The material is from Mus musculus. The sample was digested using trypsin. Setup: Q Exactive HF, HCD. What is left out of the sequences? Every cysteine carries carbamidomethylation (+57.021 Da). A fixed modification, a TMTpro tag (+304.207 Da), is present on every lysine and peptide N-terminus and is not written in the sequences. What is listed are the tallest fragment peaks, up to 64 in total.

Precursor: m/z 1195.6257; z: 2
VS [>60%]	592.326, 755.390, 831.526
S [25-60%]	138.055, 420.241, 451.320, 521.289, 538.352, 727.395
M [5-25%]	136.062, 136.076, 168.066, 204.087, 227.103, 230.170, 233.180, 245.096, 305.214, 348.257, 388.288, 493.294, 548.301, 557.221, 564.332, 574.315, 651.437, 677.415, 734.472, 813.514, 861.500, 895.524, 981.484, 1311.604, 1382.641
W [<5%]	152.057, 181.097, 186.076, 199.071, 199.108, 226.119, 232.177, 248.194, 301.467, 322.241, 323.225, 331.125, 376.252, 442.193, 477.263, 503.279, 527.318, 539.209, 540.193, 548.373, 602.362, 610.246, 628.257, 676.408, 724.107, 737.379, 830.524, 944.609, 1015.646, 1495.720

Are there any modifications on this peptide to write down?
Yes, oxidation on M13.

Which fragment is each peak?
ion	m/z
imm Y	136.08
int(PE-CO)	199.11
int(PE)	227.10
int(PM[Oxidation])	245.10
intact tag	305.21
int(TND)	331.13
b1	420.24
int(PETN)	442.19
y1	451.32
a2	493.29
b2-H2O	503.28
b2	521.29
y2	538.35
int(PETND)	557.22
a3	564.33
b3-H2O	574.32
b3	592.33
int(PETNDA)	628.26
y3	651.44
a4	727.40
y4-CH4SO	734.47
b4-H2O	737.38
b4	755.39
y5-CH4SO	831.53
y5	895.52
y6-CH4SO	944.61
b6	981.48
y7-CH4SO	1015.65
b9	1311.60
b10	1382.64
b11	1495.72

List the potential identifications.
DTAYPETNDAIPM[Oxidation]ISK
Match confidence: 99%

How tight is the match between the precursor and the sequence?
The error is +1.5 ppm relative to the theoretical m/z of 1195.6239.

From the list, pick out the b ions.
b1, b2, b3, b4, b6, b9, b10 and b11.